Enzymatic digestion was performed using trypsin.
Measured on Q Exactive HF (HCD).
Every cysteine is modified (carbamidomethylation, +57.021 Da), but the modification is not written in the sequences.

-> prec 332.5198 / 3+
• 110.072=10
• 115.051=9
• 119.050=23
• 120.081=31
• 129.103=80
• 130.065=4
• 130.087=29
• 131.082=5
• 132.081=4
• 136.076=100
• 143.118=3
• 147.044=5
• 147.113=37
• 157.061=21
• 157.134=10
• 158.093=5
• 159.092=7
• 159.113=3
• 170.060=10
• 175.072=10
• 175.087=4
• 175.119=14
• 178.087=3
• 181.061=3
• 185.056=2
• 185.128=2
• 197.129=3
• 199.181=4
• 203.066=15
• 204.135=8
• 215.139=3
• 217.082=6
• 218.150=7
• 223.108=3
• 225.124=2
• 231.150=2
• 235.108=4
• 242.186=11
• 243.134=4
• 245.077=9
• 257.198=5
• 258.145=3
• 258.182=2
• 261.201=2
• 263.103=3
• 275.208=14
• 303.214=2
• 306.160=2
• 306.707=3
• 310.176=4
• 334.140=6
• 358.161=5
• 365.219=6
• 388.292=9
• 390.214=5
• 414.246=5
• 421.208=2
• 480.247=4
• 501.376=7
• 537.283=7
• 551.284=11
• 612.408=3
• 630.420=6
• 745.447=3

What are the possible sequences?
YSDELLKK
Conf.: firm
Runners-up: nothing close

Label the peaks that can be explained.
129.103,y1-18
130.087,y1-17
136.076,imm. Y
147.113,y1
223.108,a2
257.198,y2-18
258.182,y2-17
275.208,y2
306.707,y5-18^2
358.161,internal DEL
388.292,y3
501.376,y4
612.408,y5-18
630.420,y5
745.447,y6

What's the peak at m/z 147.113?
The peak at m/z 147.113 is y1: the last residue (K), charge 1+.